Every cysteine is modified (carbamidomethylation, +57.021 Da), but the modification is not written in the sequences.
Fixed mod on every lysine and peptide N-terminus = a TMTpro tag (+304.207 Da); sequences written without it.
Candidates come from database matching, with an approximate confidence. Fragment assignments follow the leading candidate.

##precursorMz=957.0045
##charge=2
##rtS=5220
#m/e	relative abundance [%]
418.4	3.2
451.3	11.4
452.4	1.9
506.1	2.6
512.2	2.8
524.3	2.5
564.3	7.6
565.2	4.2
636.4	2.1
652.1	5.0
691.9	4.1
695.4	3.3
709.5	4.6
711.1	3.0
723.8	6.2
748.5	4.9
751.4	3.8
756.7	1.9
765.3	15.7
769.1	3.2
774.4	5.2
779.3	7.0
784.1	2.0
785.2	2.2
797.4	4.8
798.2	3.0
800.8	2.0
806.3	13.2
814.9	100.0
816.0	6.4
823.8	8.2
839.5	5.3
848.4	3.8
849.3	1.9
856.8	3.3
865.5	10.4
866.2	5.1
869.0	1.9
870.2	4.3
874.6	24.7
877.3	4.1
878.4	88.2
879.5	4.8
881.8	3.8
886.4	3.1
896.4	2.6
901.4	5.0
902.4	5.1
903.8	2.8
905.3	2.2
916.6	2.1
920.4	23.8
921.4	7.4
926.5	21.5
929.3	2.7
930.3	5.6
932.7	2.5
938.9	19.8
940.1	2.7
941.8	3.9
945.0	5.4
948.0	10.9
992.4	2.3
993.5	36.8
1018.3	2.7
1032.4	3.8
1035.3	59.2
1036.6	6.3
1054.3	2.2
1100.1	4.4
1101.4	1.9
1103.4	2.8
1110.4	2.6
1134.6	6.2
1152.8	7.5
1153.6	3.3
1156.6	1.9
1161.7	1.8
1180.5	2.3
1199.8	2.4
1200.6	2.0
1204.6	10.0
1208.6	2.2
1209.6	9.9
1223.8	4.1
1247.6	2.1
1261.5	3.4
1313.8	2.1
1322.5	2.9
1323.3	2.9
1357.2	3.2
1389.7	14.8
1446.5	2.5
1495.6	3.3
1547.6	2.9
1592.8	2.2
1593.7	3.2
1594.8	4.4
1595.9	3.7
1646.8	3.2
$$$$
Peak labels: 524.3: y5, 920.4: y9, 1035.3: y10, 1247.6: y12, 1495.6: y14, 418.4: b1, 779.3: b4, 878.4: b5, 993.5: b6, 1204.6: b8, 1261.5: b9, 1389.7: b10, 1646.8: b13, 806.3: y8-17, 902.4: y9-18, 751.4: a4, 948.0: p-18^2+, 879.5: b5 M+1, 921.4: y9 M+1
Proposed peptides:
- IM[+15.9949]TLVDPNGQGTVTF (prob. 0.99)
Modified residues: oxidation on M2; Monoisotopic mass: 1911.9937 Da; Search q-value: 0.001; Protein match: Alpha-actinin-2 (ACTN2, P35609); Protein positions: 797-811; Observed mass: 1911.994 Da; Peptide ends: one end was not made by the enzyme

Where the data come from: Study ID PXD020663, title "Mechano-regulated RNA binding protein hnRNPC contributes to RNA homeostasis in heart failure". Sample: Homo sapiens. Digest: trypsin. Mass spectrometer Orbitrap Fusion Lumos, fragmentation CID. Fragment masses are of low resolution, good to about 0.5 m/z.